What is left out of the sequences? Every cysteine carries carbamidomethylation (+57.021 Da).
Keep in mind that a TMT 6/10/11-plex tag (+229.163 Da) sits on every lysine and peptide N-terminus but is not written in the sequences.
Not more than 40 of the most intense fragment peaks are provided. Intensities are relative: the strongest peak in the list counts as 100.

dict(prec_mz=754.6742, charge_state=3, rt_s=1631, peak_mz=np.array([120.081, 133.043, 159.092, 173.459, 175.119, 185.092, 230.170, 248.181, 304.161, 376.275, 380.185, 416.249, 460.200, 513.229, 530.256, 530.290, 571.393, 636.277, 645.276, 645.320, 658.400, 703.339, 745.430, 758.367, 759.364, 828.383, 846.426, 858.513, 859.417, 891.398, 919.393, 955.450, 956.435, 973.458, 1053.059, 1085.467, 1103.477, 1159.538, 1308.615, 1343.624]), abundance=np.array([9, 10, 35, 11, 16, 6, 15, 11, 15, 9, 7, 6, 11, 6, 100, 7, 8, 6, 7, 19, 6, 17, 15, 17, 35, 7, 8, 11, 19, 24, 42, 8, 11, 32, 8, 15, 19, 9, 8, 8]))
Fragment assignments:
- 530.256: y(4)
- 919.393: b(5)
- 159.092: imm W
- 759.364: b(4)
- 973.458: y(8)
- 891.398: a(5)
- 859.417: y(7)
- 1103.477: b(7)
- 645.320: b(3)
- 758.367: y(6)
- 175.119: y(1)
- 230.170: intact tag
- 304.161: y(2)
- 1085.467: b(7)-H2O
- 956.435: y(8)-NH3
- 133.043: imm C(cam)
- 1159.538: y(9)
- 1343.624: y(11)
- 955.450: y(8)-H2O
- 530.290: b(2)
- 416.249: b(1)
- 513.229: y(4)-NH3
- 185.092: int(PS)
Best hit: WNDNCPSWNTIDPEER
Assignment confidence: almost certain, 99%
Modified residues: only the fixed ones
Share of listed intensity explained: 75%
Cleavages seen: 12 of 15
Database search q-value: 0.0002

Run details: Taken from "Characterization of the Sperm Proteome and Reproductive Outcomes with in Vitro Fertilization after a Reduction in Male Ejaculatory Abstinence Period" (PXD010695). Sample organism: Homo sapiens. Experimental condition: material: sperm from semen; clinical group: normal. Digestion of the proteins employed trypsin. Spectra were recorded on Orbitrap Fusion using HCD fragmentation.